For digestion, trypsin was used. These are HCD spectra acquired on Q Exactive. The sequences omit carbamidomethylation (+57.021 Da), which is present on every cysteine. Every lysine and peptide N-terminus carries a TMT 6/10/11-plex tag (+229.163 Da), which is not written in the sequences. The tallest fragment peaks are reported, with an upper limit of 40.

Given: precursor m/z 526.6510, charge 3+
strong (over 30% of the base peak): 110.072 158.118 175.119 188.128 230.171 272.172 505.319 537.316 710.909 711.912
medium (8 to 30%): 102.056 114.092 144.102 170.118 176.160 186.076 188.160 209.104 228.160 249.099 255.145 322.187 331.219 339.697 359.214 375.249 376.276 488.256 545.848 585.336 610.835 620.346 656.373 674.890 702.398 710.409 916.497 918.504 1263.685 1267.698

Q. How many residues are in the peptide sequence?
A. The peptide is 7 residues long.

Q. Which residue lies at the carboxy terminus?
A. K, lysine.

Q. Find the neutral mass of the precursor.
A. That works out to 1576.931 Da: (m/z − 1.00728) × 3.

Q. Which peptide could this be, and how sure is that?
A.
- EEIKDEK (confidence 99%)

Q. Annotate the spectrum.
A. immonium E (102.056), tag ion (230.171), a1 (331.219), b1 (359.214), y1 (376.276), b2 (488.256), y2 (505.319), b5^2 (537.316), y5^2 (545.848), y3 (620.346)